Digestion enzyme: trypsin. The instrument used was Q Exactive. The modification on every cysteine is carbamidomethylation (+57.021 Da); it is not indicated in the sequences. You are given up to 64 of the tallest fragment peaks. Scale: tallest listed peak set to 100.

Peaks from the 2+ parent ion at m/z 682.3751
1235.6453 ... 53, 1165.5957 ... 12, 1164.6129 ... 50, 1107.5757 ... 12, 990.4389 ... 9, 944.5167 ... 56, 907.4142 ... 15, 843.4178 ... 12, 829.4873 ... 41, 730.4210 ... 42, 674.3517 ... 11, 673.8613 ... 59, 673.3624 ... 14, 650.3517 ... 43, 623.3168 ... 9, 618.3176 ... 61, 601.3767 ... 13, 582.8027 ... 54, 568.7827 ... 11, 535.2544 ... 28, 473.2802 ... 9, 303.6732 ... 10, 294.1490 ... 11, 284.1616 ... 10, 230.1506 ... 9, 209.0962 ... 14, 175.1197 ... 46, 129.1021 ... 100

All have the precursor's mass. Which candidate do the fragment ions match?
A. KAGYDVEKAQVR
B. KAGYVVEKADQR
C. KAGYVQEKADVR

Option A. Compare the matched b and y ions: 12 for A, 7 for B and 7 for C.

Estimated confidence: almost certain
Peak annotations: y1 (175.1197), y4 (473.2802), y5 (601.3767), y6 (730.4210), y7 (829.4873), y8 (944.5167), y9 (1107.5757), y10 (1164.6129), y10(2+) (582.8027), y11 (1235.6453), y11(2+) (618.3176), b5 (535.2544), precursor-18(2+) (673.3624), precursor-17(2+) (673.8613)